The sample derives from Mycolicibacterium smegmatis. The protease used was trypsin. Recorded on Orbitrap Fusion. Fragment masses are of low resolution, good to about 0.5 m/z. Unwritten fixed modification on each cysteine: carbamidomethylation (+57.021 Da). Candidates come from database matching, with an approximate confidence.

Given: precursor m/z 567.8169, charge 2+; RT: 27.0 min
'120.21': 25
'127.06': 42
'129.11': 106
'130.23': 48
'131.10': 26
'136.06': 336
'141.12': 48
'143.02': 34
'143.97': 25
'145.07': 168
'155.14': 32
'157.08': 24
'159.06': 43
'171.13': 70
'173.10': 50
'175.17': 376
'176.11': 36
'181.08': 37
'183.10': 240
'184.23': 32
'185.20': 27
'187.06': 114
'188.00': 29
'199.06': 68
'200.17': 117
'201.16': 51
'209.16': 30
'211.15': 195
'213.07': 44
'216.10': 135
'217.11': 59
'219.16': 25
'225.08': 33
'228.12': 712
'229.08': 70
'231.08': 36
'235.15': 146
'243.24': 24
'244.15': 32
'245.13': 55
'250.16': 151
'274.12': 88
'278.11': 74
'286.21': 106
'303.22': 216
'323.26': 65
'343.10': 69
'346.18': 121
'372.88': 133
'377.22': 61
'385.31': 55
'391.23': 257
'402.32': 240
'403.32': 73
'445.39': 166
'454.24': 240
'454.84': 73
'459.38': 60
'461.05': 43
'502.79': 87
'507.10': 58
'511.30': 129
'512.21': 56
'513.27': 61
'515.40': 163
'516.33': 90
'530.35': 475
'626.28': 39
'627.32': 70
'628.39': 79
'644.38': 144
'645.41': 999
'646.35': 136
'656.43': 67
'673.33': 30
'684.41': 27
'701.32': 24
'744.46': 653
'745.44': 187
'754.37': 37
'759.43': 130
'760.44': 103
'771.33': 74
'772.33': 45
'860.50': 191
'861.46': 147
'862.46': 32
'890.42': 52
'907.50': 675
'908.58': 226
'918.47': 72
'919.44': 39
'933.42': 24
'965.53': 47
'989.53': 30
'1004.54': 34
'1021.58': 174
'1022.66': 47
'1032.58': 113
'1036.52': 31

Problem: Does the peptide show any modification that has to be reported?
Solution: The answer is no.

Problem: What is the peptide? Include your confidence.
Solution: LNYVDQVKR, probability 99%

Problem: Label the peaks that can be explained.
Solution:
immonium Y 136.06
y(1) 175.17
a(2) 200.17
b(2)-NH3 211.15
b(2) 228.12
y(2)-NH3 286.21
y(2) 303.22
y(6)++ 372.88
y(3)-NH3 385.31
b(3) 391.23
y(3) 402.32
y(3) isotope 403.32
y(7)-H2O++ 445.39
y(7)++ 454.24
y(8)++ 511.30
y(4) 530.35
y(5)-H2O 627.32
y(5)-NH3 628.39
y(5) 645.41
y(5) isotope 646.35
y(6) 744.46
y(6) isotope 745.44
y(7) 907.50
y(7) isotope 908.58
y(8)-NH3 1004.54
y(8) 1021.58
y(8) isotope 1022.66

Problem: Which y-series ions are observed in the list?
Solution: y1, y2, y3, y4, y5, y6, y7 and y8.

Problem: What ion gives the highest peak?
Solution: The peak at m/z 645.41 comes from y(5), that is, the last 5 residues (DQVKR), charge 1+.